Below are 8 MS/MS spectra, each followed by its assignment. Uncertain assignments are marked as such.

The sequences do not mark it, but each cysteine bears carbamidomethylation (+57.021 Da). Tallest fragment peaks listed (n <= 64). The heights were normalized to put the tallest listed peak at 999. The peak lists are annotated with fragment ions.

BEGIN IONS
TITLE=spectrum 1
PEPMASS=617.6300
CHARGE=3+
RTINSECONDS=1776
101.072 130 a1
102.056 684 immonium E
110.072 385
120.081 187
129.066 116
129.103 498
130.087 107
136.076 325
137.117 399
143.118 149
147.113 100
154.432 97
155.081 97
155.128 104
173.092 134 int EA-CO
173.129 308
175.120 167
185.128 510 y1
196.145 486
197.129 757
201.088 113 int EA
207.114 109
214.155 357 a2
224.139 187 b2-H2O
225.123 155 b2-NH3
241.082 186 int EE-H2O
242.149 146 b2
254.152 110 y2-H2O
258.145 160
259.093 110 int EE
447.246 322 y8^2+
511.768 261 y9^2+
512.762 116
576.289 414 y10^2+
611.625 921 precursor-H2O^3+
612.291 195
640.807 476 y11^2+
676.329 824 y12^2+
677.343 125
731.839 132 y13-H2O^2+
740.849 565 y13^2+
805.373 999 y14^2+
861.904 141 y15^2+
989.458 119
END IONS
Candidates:
* QLEEAEEEAQR(+10)ANASR(+10) [99%]
Molecular formula: C60[13C]12H119N17[15N]8O31 | Error: +0.7 ppm | Protein match: Myosin-9 (MYH9, P35579) | Measured neutral mass: 1849.868 Da

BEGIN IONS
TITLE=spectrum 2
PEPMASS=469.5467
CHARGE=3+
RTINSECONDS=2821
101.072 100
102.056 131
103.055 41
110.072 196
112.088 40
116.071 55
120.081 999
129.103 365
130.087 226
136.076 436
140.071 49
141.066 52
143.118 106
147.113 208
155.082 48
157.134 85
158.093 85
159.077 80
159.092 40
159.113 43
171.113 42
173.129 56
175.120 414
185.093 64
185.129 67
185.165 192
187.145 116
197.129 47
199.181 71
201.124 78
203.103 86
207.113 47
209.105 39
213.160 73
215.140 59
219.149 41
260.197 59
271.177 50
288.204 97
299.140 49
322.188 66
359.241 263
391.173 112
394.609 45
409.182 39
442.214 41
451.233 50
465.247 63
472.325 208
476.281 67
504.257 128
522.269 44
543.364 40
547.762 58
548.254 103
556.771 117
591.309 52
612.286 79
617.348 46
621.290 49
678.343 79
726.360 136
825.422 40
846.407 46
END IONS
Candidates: unidentified
Measured neutral mass: 1405.618 Da

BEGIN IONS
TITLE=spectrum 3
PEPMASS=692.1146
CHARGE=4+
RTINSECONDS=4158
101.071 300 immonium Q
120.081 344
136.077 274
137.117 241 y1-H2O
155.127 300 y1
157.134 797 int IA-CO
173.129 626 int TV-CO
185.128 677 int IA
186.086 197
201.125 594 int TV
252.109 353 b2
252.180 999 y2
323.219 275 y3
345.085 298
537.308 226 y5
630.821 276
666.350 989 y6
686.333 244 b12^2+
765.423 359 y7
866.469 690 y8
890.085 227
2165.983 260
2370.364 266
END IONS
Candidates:
* NHEEEVK(+8)GLQAQIASSGLTVEVDAPK(+8) [90%]
Molecular formula: C105[13C]12H193N29[15N]4O43 | Error: +2.9 ppm | Protein match: Keratin, type I cytoskeletal 18 (KRT18, P05783) | Measured neutral mass: 2764.429 Da

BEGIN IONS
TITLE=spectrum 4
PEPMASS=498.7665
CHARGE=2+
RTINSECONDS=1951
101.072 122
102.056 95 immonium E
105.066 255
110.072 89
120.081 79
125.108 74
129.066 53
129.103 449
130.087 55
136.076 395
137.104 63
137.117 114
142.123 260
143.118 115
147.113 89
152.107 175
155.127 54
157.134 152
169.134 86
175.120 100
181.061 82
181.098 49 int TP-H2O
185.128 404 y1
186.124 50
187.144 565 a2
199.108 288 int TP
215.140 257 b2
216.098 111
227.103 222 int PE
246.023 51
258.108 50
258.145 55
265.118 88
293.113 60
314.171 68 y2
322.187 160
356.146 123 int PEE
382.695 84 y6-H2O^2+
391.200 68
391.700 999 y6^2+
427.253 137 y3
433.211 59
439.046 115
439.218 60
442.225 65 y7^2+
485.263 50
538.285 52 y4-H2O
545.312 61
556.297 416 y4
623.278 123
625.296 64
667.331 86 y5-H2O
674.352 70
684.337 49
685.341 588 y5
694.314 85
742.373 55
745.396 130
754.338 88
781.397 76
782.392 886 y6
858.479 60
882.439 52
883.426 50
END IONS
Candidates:
* LTPEEIER(+10) [99%]
Molecular formula: C36[13C]6H71N7[15N]4O16 | Error: +2.2 ppm | Measured neutral mass: 995.518 Da

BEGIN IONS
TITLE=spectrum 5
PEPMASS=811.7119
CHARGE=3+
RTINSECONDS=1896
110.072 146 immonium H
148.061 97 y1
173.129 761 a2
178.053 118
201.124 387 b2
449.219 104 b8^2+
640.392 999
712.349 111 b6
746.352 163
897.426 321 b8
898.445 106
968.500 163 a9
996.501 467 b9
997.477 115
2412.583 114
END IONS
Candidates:
* TVETR(+10)DGQVINETSQHHDDLE [90%]
Molecular formula: C92[13C]6H155N27[15N]4O41 | Error: +2.4 ppm | Protein match: Vimentin (VIM, P08670) | Measured neutral mass: 2432.114 Da

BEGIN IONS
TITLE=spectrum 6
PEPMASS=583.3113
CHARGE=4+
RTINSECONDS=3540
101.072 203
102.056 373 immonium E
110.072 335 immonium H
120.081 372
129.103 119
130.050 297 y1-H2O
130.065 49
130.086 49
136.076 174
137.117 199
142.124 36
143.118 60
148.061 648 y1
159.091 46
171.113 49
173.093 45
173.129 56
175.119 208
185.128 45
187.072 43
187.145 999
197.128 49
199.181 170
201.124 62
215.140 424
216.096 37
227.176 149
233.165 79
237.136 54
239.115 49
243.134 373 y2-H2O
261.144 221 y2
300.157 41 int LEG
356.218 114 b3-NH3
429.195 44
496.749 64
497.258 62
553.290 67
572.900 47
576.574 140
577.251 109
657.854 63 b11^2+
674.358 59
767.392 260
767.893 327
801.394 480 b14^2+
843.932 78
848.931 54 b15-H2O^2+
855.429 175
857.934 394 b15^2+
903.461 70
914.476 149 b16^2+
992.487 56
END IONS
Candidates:
* K(+8)VHVTK(+8)DM(ox)TLEGDDLILEIE [90%]
Molecular formula: C88[13C]12H168N20[15N]4O36S | Error: +4.4 ppm | Protein match: Pyruvate carboxylase, mitochondrial (PC, P11498) | Measured neutral mass: 2329.216 Da

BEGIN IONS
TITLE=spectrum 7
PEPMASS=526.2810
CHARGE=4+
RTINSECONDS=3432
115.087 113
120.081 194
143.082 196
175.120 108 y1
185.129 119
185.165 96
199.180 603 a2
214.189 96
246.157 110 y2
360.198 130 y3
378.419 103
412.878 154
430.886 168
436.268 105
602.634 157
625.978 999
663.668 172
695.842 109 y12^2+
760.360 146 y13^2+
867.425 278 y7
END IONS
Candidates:
* IIAATIENAQPILQIDNAR and a potassium ion in place of a proton (+37.956 Da), position not fixed by the fragments [40%]
* another sequence or form [60%]
Measured neutral mass: 2101.095 Da

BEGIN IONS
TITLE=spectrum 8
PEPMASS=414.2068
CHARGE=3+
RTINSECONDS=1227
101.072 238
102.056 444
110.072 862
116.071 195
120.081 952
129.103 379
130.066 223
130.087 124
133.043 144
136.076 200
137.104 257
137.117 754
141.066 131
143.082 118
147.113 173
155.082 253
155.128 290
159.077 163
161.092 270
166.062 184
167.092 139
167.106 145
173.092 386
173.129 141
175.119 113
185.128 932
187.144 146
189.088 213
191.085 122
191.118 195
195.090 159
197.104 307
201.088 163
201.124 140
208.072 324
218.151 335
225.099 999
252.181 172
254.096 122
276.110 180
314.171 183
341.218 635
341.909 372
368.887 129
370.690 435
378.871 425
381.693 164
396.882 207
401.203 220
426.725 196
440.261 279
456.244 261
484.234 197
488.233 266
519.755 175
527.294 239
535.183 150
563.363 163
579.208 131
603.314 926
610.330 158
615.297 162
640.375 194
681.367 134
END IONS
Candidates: none found
Measured neutral mass: 1239.599 Da

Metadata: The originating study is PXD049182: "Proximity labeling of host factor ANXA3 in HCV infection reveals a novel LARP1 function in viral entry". The sample: organism: Homo sapiens; hepatitis C virus; strain: Huh7.5; material: cell lysate streptavidin pull-down; extract: biotinylated proteins, streptavidin enrichment, in-gel trypsin digest. Digested with trypsin. Measured on Q Exactive (HCD).